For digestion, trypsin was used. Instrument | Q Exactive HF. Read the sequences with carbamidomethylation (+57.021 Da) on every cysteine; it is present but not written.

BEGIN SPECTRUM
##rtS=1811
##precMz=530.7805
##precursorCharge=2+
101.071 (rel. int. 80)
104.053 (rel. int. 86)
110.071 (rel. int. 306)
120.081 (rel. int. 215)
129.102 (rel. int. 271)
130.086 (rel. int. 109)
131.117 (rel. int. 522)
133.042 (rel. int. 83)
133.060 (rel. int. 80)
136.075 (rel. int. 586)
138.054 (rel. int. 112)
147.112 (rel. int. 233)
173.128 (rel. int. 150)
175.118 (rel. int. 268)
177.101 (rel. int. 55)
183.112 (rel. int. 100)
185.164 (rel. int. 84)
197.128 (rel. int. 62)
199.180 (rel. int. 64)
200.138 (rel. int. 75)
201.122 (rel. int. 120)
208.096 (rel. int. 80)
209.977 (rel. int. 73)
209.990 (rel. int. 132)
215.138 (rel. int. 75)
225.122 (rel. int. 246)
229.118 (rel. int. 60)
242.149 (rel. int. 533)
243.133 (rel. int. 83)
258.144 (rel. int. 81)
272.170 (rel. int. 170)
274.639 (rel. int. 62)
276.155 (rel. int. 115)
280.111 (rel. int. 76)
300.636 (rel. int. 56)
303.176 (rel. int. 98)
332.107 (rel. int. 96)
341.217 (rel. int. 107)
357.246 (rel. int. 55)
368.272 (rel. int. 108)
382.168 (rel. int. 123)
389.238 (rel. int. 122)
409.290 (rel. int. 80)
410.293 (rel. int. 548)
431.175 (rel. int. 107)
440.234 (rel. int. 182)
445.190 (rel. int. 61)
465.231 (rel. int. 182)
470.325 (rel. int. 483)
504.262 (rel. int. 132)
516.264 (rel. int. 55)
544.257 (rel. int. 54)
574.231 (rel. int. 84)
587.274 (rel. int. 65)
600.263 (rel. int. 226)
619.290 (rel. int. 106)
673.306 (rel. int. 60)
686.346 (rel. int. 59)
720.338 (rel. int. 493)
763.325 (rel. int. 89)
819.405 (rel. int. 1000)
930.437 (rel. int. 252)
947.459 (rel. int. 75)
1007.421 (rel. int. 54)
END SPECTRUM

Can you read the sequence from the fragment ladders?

With m/z 530.7805 and charge 2+, the precursor has a neutral mass of 1059.546 Da.

We read the y series from the C-terminus, starting from water plus a proton (19.018):
y1 147.112: +128.094 = K
y2 276.155: +129.043 = E
y3 389.238: +113.083 = L/I
y4 504.262: +115.024 = D
y5 619.290: +115.028 = D
y6 720.338: +101.048 = T
y7 819.405: +99.067 = V
y8 947.459: +128.054 = Q
From the final y ion to the full peptide (MH+): 113.09 = L/I

The b ions, taken from the N-terminus, build up from a proton (1.007):
b2 242.149: +241.142 = possibly L/I + Q (order not shown)
b3 341.217: +99.068 = V

The matched peptide is LQVTDDLEK, calculated mass 1059.545 Da. Note that the steps do not separate L from I.

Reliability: 0.99
Ions assigned:
147.112  y1 +K
276.155  y2 +E
389.238  y3 +L
504.262  y4 +D
619.290  y5 +D
720.338  y6 +T
819.405  y7 +V
947.459  y8 +Q
242.149  b2 +LQ
341.217  b3 +V
129.102  y1-H2O
130.086  y1-NH3
258.144  y2-H2O
930.437  y8-NH3
465.231  y8-H2O++
225.122  b2-NH3
332.107  internal TDD
431.175  internal VTDD
445.190  internal TDDL
101.071  imm Q